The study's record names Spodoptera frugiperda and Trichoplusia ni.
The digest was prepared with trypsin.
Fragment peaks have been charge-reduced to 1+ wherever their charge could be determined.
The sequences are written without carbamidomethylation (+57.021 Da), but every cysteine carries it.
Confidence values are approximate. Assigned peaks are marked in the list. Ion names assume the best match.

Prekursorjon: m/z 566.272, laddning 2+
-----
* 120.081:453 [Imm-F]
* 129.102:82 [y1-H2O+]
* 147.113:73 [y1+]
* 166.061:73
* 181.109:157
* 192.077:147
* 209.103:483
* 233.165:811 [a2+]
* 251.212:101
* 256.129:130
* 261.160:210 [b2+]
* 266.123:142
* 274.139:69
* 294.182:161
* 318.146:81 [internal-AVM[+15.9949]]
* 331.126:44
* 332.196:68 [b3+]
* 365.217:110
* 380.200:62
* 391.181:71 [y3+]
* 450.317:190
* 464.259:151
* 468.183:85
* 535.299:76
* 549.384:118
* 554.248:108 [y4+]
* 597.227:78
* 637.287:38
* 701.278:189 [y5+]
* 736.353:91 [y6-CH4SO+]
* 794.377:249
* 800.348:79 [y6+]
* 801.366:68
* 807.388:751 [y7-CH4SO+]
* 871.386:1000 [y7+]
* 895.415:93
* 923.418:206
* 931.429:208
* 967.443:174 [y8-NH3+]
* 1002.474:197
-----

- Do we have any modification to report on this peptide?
  Yes; oxidation on M5.

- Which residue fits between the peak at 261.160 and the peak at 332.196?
  Observed 71.036, residue mass 71.037, matched to alanine (A).

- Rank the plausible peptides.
  FIAVM[+15.9949]YDEK 99%

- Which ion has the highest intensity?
  The peak at m/z 871.386 is the ion y7+, which here means the last 7 residues (AVMYDEK), charge 1+.

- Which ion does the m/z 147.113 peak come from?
  The ion observed at m/z 147.113 is y1+. It represents the last residue (K), charge 1+.